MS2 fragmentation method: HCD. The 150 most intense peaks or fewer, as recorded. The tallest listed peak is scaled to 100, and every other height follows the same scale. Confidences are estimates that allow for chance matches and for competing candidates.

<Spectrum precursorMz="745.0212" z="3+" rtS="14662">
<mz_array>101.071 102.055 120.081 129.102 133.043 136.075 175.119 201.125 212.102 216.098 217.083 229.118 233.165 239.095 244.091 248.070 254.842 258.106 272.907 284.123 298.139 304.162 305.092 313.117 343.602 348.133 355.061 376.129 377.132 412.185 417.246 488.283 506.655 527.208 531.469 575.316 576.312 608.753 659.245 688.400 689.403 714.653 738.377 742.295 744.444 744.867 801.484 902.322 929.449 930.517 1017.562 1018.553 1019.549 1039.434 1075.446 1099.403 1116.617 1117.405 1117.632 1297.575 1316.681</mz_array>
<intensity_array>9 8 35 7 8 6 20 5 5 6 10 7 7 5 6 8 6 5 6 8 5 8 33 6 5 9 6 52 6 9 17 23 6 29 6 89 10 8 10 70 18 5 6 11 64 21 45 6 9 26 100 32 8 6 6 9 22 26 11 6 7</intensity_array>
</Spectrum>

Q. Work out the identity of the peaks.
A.
175.119  y1 +R
304.162  y2 +E
417.246  y3 +L
488.283  y4 +A
575.316  y5 +S
688.400  y6 +L
801.484  y7 +I
930.517  y8 +E
1017.562  y9 +S
1116.617  y10 +V
248.070  b2 +C[Carbamidomethyl]S
305.092  b3 +G
376.129  b4 +A
659.245  b7 +PGE
902.322  b9 +QD
1099.403  b11-H2O
133.043  a1
348.133  a4
201.125  LS internal
216.098  SQ internal
217.083  SE internal
244.091  QD internal
258.106  EQ internal
284.123  PGE internal
412.185  PGEQ internal
527.208  PGEQD internal
101.071  imm(Q)
102.055  imm(E)
377.132  b4 13C
689.403  y6 13C

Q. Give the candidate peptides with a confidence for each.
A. C[Carbamidomethyl]SGAPGEQDSQVSEILSALER
Confidence in the match: secure

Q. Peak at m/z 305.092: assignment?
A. m/z 305.092, ion b3, the first 3 residues (CSG), charge 1+.